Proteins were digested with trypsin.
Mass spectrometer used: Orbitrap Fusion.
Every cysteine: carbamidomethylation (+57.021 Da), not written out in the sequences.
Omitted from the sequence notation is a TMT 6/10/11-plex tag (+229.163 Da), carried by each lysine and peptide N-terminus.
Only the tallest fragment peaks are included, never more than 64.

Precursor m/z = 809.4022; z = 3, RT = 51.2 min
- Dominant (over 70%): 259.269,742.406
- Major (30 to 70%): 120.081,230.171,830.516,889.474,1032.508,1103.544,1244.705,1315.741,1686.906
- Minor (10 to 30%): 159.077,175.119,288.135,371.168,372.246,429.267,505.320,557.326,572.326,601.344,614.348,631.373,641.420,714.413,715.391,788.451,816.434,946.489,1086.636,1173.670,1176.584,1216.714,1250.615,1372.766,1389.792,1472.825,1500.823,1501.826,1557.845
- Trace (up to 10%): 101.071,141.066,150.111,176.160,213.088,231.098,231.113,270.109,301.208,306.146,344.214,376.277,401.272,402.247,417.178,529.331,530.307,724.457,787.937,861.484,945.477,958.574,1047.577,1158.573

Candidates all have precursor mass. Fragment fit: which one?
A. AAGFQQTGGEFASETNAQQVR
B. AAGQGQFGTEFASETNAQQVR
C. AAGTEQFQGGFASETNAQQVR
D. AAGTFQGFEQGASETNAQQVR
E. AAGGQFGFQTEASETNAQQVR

B. Ion types: b and y; matched: 14 for A, 19 for B, 14 for C, 12 for D and 13 for E.

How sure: 99%
Assignments:
- 175.119: y(1)
- 402.247: y(3)
- 530.307: y(4)
- 601.344: y(5)
- 715.391: y(6)
- 816.434: y(7)
- 945.477: y(8)
- 1032.508: y(9)
- 1103.544: y(10)
- 1250.615: y(11)
- 301.208: b(1)
- 372.246: b(2)
- 429.267: b(3)
- 557.326: b(4)
- 614.348: b(5)
- 742.406: b(6)
- 889.474: b(7)
- 946.489: b(8)
- 1176.584: b(10)
- 1158.573: b(10)-H2O
- 401.272: a(3)
- 529.331: a(4)
- 714.413: a(6)
- 861.484: a(7)
- 141.066: internal GT-H2O
- 159.077: internal GT
- 213.088: internal TE-H2O
- 231.098: internal TE
- 288.135: internal FGT-H2O
- 306.146: internal FGT
- 371.168: internal GQGQ
- 101.071: Imm-Q
- 120.081: Imm-F
- 230.171: cleaved tag